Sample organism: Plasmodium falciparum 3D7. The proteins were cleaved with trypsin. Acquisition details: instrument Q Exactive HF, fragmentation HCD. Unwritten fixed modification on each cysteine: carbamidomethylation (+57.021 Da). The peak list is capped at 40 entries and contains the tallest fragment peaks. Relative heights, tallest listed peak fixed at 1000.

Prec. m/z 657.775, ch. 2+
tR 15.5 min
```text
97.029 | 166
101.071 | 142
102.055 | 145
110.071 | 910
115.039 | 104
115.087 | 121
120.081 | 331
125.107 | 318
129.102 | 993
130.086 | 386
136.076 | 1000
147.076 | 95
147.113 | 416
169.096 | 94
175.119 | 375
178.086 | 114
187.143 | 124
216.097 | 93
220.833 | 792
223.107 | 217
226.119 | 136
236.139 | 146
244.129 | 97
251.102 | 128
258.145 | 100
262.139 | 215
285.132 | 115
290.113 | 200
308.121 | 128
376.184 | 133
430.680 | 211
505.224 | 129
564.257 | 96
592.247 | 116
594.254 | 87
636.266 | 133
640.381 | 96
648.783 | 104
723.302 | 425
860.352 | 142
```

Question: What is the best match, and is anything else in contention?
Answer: YSGFHSMENDK
Confidence in the match: 99%

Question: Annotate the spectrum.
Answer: 147.113 = y1+, 262.139 = y2+, 376.184 = y3+, 505.224 = y4+, 636.266 = y5+, 723.302 = y6+, 860.352 = y7+, 430.680 = y7++, 251.102 = b2+, 308.121 = b3+, 592.247 = b5+, 129.102 = y1-H2O+, 130.086 = y1-NH3+, 244.129 = y2-H2O+, 290.113 = b3-H2O+, 223.107 = a2+, 564.257 = a5+, 285.132 = int. FH, 102.055 = E immonium, 110.071 = H immonium, 120.081 = F immonium, 136.076 = Y immonium